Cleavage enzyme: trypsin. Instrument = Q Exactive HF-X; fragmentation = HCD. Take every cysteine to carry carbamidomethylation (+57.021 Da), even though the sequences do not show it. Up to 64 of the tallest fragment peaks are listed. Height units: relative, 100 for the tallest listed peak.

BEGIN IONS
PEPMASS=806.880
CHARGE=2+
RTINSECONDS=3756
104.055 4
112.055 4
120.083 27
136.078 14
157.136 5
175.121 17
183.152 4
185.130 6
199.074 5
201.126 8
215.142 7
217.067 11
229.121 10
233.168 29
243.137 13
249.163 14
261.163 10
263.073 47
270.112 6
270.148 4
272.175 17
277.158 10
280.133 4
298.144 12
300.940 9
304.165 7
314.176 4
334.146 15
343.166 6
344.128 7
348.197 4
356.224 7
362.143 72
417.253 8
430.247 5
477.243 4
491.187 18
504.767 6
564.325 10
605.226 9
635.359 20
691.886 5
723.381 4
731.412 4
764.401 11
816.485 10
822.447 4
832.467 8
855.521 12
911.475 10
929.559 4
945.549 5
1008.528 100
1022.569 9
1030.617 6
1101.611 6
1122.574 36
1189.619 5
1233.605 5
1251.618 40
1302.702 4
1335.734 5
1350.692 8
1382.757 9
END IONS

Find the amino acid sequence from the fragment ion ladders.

The 2+ precursor at m/z 806.880 corresponds to a neutral mass of 1611.745 Da.

y ions: C-terminus first, starting mass water plus a proton (19.018):
y1 175.121: +156.103 = R
y2 304.165: +129.044 = E
y3 417.253: +113.088 = L/I
y4 564.325: +147.072 = F
y5 635.359: +71.034 = A
y6 764.401: +129.042 = E
y7 911.475: +147.074 = F
y8 1008.528: +97.053 = P
y9 1122.574: +114.046 = N
y10 1251.618: +129.044 = E
y11 1350.692: +99.074 = V
What is left from the last y ion to MH+: 262.06 = a gap that could be D + M(+15.99)

b series from the N-terminal end, starting value H+ (1.007):
b2 263.073: +262.066 = a gap that could be D + M(+15.99), or M + M
b3 362.143: +99.070 = V
b4 491.187: +129.044 = E
b5 605.226: +114.039 = N

What the steps support is [262.066]VENPFEAFLER; they leave the rest open. L is written for L/I.

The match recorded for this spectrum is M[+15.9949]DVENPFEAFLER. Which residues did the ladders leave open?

262.066: M[+15.9949]D, 262.062 by calculation
The peptide's calculated mass is 1611.724 Da.

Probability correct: 0.99
Peak labels:
mz,ion
175.121,y(1)
304.165,y(2)
417.253,y(3)
564.325,y(4)
635.359,y(5)
764.401,y(6)
911.475,y(7)
1008.528,y(8)
504.767,y(8)^2+
1122.574,y(9)
1251.618,y(10)
1350.692,y(11)
263.073,b(2)
362.143,b(3)
491.187,b(4)
605.226,b(5)
1233.605,y(10)-H2O
199.074,b(2)-CH4SO
298.144,b(3)-CH4SO
334.146,a(3)
201.126,int. VE-CO
215.142,int. LE-CO
229.121,int. VE
233.168,int. FL-CO
243.137,int. LE
261.163,int. FL
343.166,int. VEN
104.055,imm(M)
120.083,imm(F)